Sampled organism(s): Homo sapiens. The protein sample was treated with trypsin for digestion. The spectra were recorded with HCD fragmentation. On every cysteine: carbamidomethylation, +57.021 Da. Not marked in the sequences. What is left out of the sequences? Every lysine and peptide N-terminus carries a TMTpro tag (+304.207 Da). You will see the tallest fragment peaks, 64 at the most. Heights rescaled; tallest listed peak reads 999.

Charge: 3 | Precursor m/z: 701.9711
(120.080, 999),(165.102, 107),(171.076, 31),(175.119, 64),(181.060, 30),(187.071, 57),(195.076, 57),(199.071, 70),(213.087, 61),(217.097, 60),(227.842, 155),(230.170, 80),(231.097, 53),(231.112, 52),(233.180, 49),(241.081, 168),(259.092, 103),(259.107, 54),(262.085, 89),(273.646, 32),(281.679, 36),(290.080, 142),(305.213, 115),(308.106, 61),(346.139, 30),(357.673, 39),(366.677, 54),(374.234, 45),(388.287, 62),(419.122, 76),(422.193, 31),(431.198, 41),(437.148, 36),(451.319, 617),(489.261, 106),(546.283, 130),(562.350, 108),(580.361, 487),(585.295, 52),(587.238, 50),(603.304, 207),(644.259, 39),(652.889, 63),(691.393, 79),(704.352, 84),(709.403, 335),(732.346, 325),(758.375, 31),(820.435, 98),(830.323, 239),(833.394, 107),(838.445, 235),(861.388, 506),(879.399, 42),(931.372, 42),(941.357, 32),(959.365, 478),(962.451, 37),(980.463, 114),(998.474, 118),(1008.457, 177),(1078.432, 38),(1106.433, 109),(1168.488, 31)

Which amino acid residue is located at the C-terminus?
It is lysine (K).

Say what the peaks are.
120.08  immonium F
451.32  y1
861.39  b6-H3PO4
580.36  y2
959.37  b6
709.40  y3
732.35  b5-H3PO4
830.32  b5
838.45  y4
603.30  b4-H3PO4
1008.46  b7-H3PO4
241.08  internal EE-H2O
290.08  internal CE
546.28  b3-H3PO4
998.47  y5
305.21  whole tag
980.46  y5-H2O
1106.43  b7
562.35  y2-H2O
489.26  b2-H3PO4
259.09  internal EE
820.44  y4-H2O
262.09  internal CE-CO
691.39  y3-H2O
419.12  internal CEE
308.11  internal FC
187.07  internal GE
231.10  internal EE-CO
587.24  b2
931.37  a6
644.26  b3
1078.43  a7
281.68  y2-H2O++
437.15  internal EFC
941.36  b6-H2O
1168.49  b8-H3PO4

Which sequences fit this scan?
S[+79.9663]DGGEEFCEEEK - 99%

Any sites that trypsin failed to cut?
None.

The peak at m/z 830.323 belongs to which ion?
The peak at m/z 830.323 is b5: the first 5 residues (SDGGE), charge 1+.

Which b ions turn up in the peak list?
b2, b3, b5, b6 and b7.

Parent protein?
Serum response factor-binding protein 1 (SRFBP1, Q8NEF9), residues 247 to 258.